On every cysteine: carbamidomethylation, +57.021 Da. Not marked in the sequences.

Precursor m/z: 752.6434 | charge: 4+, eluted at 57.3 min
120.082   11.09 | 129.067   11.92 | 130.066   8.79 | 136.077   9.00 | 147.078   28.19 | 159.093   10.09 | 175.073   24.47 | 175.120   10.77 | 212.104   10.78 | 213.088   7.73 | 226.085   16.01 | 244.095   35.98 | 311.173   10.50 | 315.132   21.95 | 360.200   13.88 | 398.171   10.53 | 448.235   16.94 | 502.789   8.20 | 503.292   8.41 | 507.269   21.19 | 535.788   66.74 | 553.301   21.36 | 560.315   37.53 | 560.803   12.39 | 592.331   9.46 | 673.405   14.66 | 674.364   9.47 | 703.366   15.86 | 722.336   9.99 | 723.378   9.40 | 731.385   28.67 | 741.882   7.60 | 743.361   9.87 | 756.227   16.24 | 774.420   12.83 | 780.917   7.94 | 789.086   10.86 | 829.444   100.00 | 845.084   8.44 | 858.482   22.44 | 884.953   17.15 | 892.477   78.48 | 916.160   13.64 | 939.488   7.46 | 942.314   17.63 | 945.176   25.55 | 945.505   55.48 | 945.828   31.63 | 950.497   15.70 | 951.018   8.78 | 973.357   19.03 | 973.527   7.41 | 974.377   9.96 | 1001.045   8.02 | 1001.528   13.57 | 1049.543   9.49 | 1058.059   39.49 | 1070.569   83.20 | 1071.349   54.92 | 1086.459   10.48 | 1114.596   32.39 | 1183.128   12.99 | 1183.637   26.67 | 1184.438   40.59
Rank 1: SSSAPNVHINTIEPVNIDDLIRDQGFR [0.99]
Modified residues: none
Elemental formula: C129H207N39O44
Calculated monoisotopic mass: 3006.5159 Da
Precursor mass error: +9.5 ppm
Taxon: Homo sapiens
Matched peaks: y1 = 175.120, y4 = 507.269, y8++ = 502.789, y11++ = 674.364, y12++ = 731.385, y13++ = 780.917, y14++ = 829.444, y14+++ = 553.301, y16++ = 950.497, y17++ = 1001.045, y18++ = 1058.059, y19++ = 1114.596, y20++ = 1183.128, y20+++ = 789.086, y23+++ = 892.477, y24+++ = 916.160, y25+++ = 945.176, b2 = 175.073, y15-H2O++ = 884.953, y18-NH3++ = 1049.543, b3-H2O = 244.095, b4-H2O = 315.132, a2 = 147.078, int. PN = 212.104, int. PNV = 311.173, int. PNVH = 448.235, imm(F) = 120.082, y8++ isotope = 503.292, y25+++ isotope = 945.505, y20++ isotope = 1183.637

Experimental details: Organism: Homo sapiens. Proteolytic enzyme: trypsin. Fragmentation was done with HCD.